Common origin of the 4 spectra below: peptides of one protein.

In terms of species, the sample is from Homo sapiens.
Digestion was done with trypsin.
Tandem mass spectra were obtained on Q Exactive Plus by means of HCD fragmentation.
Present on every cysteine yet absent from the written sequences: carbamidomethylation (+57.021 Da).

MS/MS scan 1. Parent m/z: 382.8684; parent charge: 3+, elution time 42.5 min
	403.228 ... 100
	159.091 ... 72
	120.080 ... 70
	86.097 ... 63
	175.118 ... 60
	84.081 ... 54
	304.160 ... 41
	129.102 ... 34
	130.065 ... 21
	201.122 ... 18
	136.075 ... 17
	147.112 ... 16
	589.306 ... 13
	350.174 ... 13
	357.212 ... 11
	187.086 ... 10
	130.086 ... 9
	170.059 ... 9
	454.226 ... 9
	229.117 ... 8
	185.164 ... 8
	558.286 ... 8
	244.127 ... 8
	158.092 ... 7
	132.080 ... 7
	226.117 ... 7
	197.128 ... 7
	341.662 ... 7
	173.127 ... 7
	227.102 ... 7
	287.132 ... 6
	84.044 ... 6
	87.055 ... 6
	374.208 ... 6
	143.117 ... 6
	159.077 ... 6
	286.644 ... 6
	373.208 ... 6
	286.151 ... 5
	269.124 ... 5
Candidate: KDINSWVER
Confidence: 0.99
Fragment annotation: E-H2O immonium = 84.04; K-NH3 immonium = 84.08; L/I immonium = 86.10; N immonium = 87.06; y1-NH3 = 158.09; W immonium = 159.09; y1 = 175.12; internal DI-CO = 201.12; b2-H2O = 226.12; b2-NH3 = 227.10; internal DI = 229.12; b2 = 244.13; y2-H2O = 286.15; y4-NH3^2+ = 286.64; y2-NH3 = 287.13; y2 = 304.16; b3 = 357.21; y3 = 403.23; b4-NH3 = 454.23; b5 = 558.29; y4 = 589.31

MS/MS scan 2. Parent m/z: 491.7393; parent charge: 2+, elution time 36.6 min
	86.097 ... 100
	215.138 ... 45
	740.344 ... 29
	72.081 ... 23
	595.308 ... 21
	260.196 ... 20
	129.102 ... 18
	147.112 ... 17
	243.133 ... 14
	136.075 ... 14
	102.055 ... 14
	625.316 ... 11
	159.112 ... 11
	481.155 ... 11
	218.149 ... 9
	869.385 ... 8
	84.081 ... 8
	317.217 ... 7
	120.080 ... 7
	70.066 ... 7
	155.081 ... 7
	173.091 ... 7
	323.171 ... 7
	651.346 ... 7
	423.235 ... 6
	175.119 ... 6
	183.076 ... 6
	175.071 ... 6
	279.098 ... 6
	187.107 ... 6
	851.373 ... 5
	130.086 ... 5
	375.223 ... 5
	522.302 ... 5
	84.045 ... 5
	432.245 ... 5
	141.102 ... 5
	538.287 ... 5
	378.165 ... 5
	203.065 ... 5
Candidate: LEDSYDLK
Confidence: 0.99
Fragment annotation: E-H2O immonium = 84.05; K-NH3 immonium = 84.08; L/I immonium = 86.10; E immonium = 102.06; y1-H2O = 129.10; y1-NH3 = 130.09; Y immonium = 136.08; y1 = 147.11; internal DS-CO = 175.07; internal DS = 203.07; a2 = 215.14; b2 = 243.13; y2 = 260.20; internal YD = 279.10; y3 = 375.22; internal DSYD = 481.16; y4 = 538.29; y5 = 625.32; y6 = 740.34; y7-H2O = 851.37; y7 = 869.39

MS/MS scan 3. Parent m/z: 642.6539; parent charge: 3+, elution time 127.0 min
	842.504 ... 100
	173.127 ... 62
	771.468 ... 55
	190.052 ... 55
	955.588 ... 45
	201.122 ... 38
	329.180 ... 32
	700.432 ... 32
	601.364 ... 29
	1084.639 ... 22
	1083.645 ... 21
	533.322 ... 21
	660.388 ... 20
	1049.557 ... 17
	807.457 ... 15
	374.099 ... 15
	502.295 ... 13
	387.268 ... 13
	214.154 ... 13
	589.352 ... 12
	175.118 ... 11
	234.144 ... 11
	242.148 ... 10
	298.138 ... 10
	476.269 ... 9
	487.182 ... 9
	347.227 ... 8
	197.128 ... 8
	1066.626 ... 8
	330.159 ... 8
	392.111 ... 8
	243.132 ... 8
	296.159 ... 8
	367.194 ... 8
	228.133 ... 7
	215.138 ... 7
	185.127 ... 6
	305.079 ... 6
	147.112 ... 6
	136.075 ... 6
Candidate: (ac)-M(ox)DSLATSINQFALELSK
Confidence: 0.99
Fragment annotation: y1 = 147.11; b1 = 190.05; y2 = 234.14; b2 = 305.08; y3 = 347.23; b3-H2O = 374.10; b3 = 392.11; y4 = 476.27; b4-H2O = 487.18; y5 = 589.35; y6 = 660.39; y7 = 807.46; y9 = 1049.56

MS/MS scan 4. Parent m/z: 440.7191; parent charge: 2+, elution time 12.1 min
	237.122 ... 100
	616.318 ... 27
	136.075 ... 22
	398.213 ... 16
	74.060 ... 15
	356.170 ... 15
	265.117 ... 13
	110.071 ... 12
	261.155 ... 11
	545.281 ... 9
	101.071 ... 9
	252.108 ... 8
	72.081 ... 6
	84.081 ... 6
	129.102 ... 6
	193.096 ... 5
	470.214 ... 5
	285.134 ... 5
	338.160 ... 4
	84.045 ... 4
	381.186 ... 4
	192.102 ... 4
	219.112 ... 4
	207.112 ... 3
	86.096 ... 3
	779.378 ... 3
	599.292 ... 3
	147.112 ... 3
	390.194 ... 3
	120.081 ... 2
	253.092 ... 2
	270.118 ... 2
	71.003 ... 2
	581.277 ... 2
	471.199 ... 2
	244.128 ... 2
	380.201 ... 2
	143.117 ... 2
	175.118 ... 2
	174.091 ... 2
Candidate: TYAFHNK
Confidence: 0.99
Fragment annotation: a1 = 74.06; K-NH3 immonium = 84.08; H immonium = 110.07; F immonium = 120.08; y1-H2O = 129.10; Y immonium = 136.08; y1 = 147.11; internal AF = 219.11; a2 = 237.12; y2-NH3 = 244.13; internal HN = 252.11; y2 = 261.16; b2 = 265.12; internal FH = 285.13; internal AFH = 356.17; y3-H2O = 380.20; y3-NH3 = 381.19; y6^2+ = 390.19; y3 = 398.21; internal AFHN = 470.21; y4 = 545.28; y5-NH3 = 599.29; y5 = 616.32; y6 = 779.38

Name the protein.
Serpin B10 (SERPINB10, P48595).

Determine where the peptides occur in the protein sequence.
MDSLATSINQFALELSK (1-17), TYAFHNK (119-125), KDINSWVER (152-160), LEDSYDLK (296-303).

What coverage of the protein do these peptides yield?
They cover 10% of the protein, 41 of its 397 residues.